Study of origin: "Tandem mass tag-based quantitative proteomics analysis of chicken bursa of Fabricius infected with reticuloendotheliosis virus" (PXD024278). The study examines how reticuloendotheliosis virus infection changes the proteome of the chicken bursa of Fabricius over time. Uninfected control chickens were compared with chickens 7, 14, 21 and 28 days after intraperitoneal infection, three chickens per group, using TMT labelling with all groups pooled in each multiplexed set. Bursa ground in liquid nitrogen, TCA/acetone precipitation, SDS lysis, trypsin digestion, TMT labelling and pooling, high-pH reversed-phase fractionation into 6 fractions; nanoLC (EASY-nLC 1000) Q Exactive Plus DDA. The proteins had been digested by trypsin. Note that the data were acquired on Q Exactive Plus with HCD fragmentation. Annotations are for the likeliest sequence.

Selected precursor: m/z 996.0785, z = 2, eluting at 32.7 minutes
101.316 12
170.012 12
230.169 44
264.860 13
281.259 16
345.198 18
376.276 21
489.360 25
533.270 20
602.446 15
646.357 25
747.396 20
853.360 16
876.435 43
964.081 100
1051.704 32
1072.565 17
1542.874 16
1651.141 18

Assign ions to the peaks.
376.276 (y1 +K[TMT6plex]) | 489.360 (y2 +L) | 602.446 (y3 +L) | 345.198 (b1 +[TMT6plex]-D) | 533.270 (b3 +ST) | 646.357 (b4 +L) | 747.396 (b5 +T) | 876.435 (b6 +E) | 1072.565 (b8 +PV) | 1051.704 (y8-64) | 1542.874 (y12-17) | 230.169 (whole tag)

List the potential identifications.
[TMT6plex]-DSTLTEPVVM[Oxidation]ALLK[TMT6plex] [confident, 99%]